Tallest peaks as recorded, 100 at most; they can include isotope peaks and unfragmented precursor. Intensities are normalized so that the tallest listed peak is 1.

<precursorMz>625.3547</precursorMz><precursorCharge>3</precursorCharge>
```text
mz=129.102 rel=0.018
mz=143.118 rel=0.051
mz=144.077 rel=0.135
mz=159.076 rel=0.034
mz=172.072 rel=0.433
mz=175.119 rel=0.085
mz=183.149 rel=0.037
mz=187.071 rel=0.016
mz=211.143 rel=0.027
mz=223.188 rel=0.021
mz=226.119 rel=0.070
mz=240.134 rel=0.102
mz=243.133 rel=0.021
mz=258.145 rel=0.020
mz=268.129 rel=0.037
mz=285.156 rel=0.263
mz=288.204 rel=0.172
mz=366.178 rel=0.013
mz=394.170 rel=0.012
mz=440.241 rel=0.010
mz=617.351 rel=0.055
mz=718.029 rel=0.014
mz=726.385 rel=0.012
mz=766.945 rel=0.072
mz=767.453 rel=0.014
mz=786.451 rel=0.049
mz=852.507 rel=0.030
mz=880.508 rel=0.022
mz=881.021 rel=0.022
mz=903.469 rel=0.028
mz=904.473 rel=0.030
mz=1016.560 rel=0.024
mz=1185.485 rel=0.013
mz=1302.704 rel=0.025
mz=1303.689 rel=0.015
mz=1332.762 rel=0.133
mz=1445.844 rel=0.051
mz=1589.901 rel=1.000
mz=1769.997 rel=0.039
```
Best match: NGIGSIVSLISPYRELR
Confidence: very high
Modifications: none
Calculated mass: 1873.0421 Da
Cleavages seen: 9 of 16
Organism: Nitrososphaera viennensis
Neutral mass: 1873.042 Da
Peak labels: 144.077 a2 | 172.072 b2 | 175.119 y1 | 240.134 internal IGS-H2O | 243.133 internal EL | 258.145 internal IGS | 268.129 b3-NH3 | 285.156 b3 | 288.204 y2 | 617.351 y10 2+ | 766.945 y13 2+ | 767.453 y13 2+ 13C | 786.451 y14-H2O 2+ | 880.508 y16 2+ | 903.469 y7-NH3 | 904.473 y7-NH3 13C | 1016.560 y8-NH3 | 1332.762 y11 | 1445.844 y12 | 1589.901 y14

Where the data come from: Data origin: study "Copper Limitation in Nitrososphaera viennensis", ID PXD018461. Source organism: Nitrososphaera viennensis EN76. The sample: strain: EN76; material: cells; treatment: copper limitation (TETA chelator); time: 13 days; extract: TRIzol protein extract. The proteins underwent trypsin digestion. The peptides were measured on Q Exactive Plus. These are deconvoluted peaks, so an ion of higher charge, the precursor included, can appear at its 1+ m/z.